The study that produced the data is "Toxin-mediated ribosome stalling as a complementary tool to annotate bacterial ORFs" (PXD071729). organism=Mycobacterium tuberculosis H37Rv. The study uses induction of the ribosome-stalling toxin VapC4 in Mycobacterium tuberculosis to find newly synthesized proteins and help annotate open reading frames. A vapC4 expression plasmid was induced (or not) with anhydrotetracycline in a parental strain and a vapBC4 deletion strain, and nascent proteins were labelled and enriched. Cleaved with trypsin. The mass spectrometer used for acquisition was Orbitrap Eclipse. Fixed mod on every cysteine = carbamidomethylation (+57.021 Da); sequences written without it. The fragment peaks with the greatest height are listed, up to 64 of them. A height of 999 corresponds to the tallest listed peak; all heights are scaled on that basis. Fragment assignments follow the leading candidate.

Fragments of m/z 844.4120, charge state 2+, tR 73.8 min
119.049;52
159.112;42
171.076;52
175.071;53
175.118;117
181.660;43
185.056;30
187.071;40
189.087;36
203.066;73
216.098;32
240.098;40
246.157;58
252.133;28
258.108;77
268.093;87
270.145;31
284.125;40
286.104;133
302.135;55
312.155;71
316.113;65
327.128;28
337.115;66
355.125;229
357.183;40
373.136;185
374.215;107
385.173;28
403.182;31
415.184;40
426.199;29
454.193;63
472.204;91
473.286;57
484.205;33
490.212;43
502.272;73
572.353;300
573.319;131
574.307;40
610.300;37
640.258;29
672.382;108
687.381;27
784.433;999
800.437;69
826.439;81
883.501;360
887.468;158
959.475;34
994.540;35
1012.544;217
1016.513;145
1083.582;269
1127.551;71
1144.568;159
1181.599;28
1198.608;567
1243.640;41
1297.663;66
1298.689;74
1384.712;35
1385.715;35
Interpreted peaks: y1 = 175.12, y2 = 246.16, y4 = 374.22, y5 = 473.29, y6 = 572.35, y7 = 687.38, y8 = 784.43, y9 = 883.50, y10 = 1012.54, y11 = 1083.58, y12 = 1198.61, y14 = 1384.71, b2 = 203.07, b5 = 490.21, y10-H2O = 994.54, b2-H2O = 185.06, b3-H2O = 286.10, b4-H2O = 373.14, b5-H2O = 472.20, a2 = 175.07, internal-ST-H2O = 171.08, internal-DA = 187.07, internal-ST = 189.09, internal-SVD-H2O = 284.13, internal-SVD = 302.14, internal-VPD = 312.16, internal-DAE = 316.11, internal-TSVD = 403.18, internal-VDAE = 415.18, y14 isotope = 1385.72
Match: DSTSVDAEVPDVVGAAR
Estimated confidence: 0.99
Modifications: none
Molecular formula: C69H114N20O29
Mass error: +2.0 ppm
Bond coverage: 13 of 16
Protein: Glutamyl-tRNA(Gln) amidotransferase subunit A (gatA, P9WQA1)
Protein positions: 239-255
Neutral mass: 1686.809 Da
Order taken from the database: D1-S2, S4-V5, G14-A15